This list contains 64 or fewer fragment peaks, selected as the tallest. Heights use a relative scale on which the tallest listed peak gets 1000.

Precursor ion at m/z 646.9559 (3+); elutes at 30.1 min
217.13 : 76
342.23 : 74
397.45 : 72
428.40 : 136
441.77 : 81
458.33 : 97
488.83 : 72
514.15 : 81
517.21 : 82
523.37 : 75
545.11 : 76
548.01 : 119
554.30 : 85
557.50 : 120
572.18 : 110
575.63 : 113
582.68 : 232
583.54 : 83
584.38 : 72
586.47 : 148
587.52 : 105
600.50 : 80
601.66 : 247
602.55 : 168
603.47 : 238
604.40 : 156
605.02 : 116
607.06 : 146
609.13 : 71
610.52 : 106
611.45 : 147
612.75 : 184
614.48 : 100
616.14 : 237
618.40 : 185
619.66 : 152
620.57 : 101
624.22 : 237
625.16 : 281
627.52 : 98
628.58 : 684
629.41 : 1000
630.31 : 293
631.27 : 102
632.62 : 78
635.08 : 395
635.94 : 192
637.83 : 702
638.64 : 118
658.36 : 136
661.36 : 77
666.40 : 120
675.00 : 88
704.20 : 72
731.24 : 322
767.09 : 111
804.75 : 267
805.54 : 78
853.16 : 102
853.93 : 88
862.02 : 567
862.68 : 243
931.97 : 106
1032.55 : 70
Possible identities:
* SEDFEENKDNSSEPLAK (99%)
PTMs: none
Elemental formula: C80H123N21O35
Calculated monoisotopic mass: 1937.8490 Da
Precursor error: -1.6 ppm
Bond coverage: 8 of 16
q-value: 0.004
Protein: Uncharacterized protein (SAMN02745229_02314, A0A1M5ZJ55)
Position in protein: 532-548
Species: Butyrivibrio fibrisolvens
Stretches of unproven order: S1-E2, D3-E5, K8-D9, P14-K17
Annotated peaks: y15++ (862.02), y7 or y13++ (731.24), b14++ or y14++ (804.75), y11++ (601.66), y4 (428.40), y12++ (666.40), y5 (557.50), b9++ (548.01), b10++ (605.02), y10++ (545.11), b2 (217.13)

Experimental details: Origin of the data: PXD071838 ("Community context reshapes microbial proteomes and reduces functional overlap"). The proteins had been digested by trypsin. Fragmentation | CID. Expect fragment mass errors of up to 0.5 m/z.